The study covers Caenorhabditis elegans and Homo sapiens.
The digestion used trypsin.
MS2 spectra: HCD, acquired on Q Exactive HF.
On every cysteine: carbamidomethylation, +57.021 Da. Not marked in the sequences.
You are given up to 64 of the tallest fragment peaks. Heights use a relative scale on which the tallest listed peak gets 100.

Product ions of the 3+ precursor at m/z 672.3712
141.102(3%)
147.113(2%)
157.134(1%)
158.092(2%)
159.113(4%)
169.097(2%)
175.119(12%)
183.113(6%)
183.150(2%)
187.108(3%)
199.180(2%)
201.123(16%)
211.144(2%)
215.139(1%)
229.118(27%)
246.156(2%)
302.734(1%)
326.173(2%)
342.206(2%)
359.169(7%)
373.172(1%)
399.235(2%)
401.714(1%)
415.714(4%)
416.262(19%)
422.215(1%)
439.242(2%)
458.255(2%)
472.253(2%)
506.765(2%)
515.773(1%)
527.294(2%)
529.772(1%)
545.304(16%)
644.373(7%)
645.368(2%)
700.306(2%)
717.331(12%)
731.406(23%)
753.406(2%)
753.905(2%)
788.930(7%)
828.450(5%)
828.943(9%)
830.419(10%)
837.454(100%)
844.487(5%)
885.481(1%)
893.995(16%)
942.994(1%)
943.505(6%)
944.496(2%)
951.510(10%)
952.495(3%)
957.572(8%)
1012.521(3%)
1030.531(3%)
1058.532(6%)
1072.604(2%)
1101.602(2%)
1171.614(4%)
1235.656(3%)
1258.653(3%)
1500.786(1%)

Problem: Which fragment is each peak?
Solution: 175.119 y1, 246.156 y2, 416.262 y4, 545.304 y5, 644.373 y6, 731.406 y7, 844.487 y8, 957.572 y9, 1072.604 y10, 1235.656 y11, 753.406 y13++, 788.930 y14++, 837.454 y15++, 893.995 y16++, 951.510 y17++, 229.118 b2, 342.206 b3, 943.505 b8, 472.253 b8++, 1058.532 b9, 529.772 b9++, 1171.614 b10, 828.943 b15++, 885.481 b16++, 158.092 y1-NH3, 399.235 y4-NH3, 527.294 y5-H2O, 828.450 y15-H2O++, 942.994 y17-NH3++, 201.123 a2, 1030.531 a9, 141.102 int. PA-CO, 159.113 int. SV-CO, 169.097 int. PA, 183.150 int. IP-CO, 187.108 int. SV, 211.144 int. IP, 326.173 int. DIP, 373.172 int. SVEG, 439.242 int. PANR, 717.331 int. PANRYD, 753.905 y13++ 13C

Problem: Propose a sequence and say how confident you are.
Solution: IDIPANRYDLLSVEGLAR - 0.99

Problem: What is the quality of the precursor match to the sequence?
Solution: The calculated m/z is 672.3689, so the error is +3.5 ppm.